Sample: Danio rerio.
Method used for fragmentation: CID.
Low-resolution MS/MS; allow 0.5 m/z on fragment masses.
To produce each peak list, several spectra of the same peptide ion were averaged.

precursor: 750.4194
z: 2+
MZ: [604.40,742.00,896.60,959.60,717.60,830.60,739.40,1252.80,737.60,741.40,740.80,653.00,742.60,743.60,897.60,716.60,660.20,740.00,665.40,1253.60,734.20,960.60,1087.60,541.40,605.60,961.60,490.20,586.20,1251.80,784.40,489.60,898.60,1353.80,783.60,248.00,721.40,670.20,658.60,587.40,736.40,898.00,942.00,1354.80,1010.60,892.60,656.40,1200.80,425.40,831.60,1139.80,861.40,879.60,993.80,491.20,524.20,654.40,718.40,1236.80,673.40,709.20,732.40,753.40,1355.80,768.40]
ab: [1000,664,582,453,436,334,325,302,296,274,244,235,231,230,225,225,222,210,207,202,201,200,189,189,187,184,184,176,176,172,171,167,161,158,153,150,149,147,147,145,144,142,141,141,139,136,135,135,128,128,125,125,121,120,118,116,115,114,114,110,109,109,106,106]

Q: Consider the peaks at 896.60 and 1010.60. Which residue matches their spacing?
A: The match is asparagine (N): gap 114.00, residue mass 114.04.

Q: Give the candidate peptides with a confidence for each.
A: AVELQELINELTK - confident

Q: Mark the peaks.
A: b5 at 541.40 | y5 at 604.40 | y5 isotope at 605.60 | y6 at 717.60 | y6 isotope at 718.40 | p-H2O(2+) at 741.40 | b7 at 783.60 | y7 at 830.60 | y7 isotope at 831.60 | b8-NH3 at 879.60 | b8 at 896.60 | b8 isotope at 897.60 | y8 at 959.60 | y8 isotope at 960.60 | b9 at 1010.60 | y9 at 1087.60 | b10 at 1139.80 | y10 at 1200.80 | b11 at 1252.80 | b12 at 1353.80 | b12 isotope at 1354.80